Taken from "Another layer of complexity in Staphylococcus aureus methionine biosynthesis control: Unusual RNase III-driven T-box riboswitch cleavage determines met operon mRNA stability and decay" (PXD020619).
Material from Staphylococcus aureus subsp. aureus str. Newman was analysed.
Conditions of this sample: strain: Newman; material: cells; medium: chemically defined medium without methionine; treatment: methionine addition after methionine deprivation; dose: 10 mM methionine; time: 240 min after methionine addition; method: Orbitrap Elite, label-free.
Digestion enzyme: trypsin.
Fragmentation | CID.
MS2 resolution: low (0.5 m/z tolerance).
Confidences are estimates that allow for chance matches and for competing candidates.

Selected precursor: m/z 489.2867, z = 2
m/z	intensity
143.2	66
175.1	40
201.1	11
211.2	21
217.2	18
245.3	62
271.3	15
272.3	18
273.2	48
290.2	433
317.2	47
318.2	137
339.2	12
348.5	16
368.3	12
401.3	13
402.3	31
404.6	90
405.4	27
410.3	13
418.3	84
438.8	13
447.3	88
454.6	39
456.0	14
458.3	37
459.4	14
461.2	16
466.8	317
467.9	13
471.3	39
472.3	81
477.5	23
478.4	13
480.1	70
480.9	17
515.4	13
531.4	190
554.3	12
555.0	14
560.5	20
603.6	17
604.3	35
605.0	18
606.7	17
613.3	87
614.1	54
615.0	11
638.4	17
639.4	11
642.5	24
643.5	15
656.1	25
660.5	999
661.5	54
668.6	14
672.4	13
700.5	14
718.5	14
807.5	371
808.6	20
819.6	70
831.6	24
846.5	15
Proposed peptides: {"[Carbamidomethyl]-LFEITGLK": 0.80}
Measured neutral mass: 976.559 Da
Peak labels: y6 660.5 | a2 290.2 | y7 807.5 | y5 531.4 | b2 318.2 | y7²⁺ 404.6 | b3 447.3 | y4 418.3 | a1 143.2 | y3 317.2 | b7 831.6 | y6-H2O 642.5 | y7 M+1 808.6